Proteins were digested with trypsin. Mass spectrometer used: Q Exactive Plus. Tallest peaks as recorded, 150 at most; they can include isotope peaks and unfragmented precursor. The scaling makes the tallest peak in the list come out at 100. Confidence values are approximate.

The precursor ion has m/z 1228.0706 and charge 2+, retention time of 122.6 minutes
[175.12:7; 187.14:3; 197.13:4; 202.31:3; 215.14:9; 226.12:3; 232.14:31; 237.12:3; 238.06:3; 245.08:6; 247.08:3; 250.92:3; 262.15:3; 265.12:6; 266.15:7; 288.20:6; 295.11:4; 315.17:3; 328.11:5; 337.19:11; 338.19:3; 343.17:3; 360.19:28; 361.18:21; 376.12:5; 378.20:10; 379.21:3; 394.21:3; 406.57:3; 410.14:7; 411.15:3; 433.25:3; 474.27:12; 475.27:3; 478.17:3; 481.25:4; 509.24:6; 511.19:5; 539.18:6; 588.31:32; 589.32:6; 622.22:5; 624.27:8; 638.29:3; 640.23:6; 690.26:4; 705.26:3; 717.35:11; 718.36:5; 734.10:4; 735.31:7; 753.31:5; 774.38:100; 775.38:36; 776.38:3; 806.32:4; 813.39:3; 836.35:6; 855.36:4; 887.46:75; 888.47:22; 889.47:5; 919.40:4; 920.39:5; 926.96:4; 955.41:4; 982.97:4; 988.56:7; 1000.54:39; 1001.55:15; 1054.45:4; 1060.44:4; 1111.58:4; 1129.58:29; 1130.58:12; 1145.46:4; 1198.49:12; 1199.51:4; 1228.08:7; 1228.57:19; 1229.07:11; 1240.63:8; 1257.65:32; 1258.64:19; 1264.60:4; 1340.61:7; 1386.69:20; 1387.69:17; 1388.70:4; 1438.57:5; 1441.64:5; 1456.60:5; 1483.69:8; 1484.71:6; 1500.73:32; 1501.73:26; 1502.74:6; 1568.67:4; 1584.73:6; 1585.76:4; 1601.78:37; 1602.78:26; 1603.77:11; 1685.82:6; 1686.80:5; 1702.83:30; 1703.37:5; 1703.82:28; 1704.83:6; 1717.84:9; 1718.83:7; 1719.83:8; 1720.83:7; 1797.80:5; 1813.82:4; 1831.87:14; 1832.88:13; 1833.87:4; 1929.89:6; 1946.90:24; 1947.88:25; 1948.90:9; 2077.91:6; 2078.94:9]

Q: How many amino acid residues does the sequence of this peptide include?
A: 21 residues.

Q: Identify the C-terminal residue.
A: R, that is, arginine.

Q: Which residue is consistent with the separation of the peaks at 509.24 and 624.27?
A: Gap 115.03: aspartate (D), residue mass 115.03.

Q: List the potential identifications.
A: ITYMDETTNEQEILGENLEGR [firm]

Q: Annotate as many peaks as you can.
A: 175.12 y(1) | 232.14 y(2) | 361.18 y(3) | 474.27 y(4) | 588.31 y(5) | 717.35 y(6) | 774.38 y(7) | 887.46 y(8) | 1000.54 y(9) | 1129.58 y(10) | 1257.65 y(11) | 1386.69 y(12) | 1500.73 y(13) | 1601.78 y(14) | 1702.83 y(15) | 1831.87 y(16) | 1946.90 y(17) | 215.14 b(2) | 378.20 b(3) | 509.24 b(4) | 624.27 b(5) | 753.31 b(6) | 955.41 b(8) | 1198.49 b(10) | 1568.67 b(13) | 1111.58 y(10)-H2O | 1483.69 y(13)-NH3 | 197.13 b(2)-H2O | 360.19 b(3)-H2O | 836.35 b(7)-H2O | 1438.57 b(12)-NH3 | 187.14 a(2) | 481.25 a(4) | 237.12 internal-TY-CO | 245.08 internal-DE | 247.08 internal-MD | 265.12 internal-TY | 295.11 internal-YM | 376.12 internal-MDE | 410.14 internal-YMD | 511.19 internal-TYMD | 539.18 internal-YMDE | 379.21 b(3) M+1 | 475.27 y(4) M+1 | 589.32 y(5) M+1 | 718.36 y(6) M+1 | 775.38 y(7) M+1 | 776.38 y(7) M+2 | 888.47 y(8) M+1 | 889.47 y(8) M+2 | 1001.55 y(9) M+1 | 1130.58 y(10) M+1 | 1199.51 b(10) M+1 | 1387.69 y(12) M+1 | 1388.70 y(12) M+2 | 1501.73 y(13) M+1 | 1502.74 y(13) M+2 | 1602.78 y(14) M+1 | 1603.77 y(14) M+2 | 1832.88 y(16) M+1 | 1833.87 y(16) M+2

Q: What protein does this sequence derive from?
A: Golgin candidate 5 (GC5, Q0WVL7), residues 230 to 250; the same sequence is also encoded elsewhere (other genes: 3).

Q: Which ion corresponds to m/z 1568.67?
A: The peak at m/z 1568.67 is the ion b(13), which here means the first 13 residues (ITYMDETTNEQEI), charge 1+.

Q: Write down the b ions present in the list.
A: b2, b3, b4, b5, b6, b8, b10 and b13.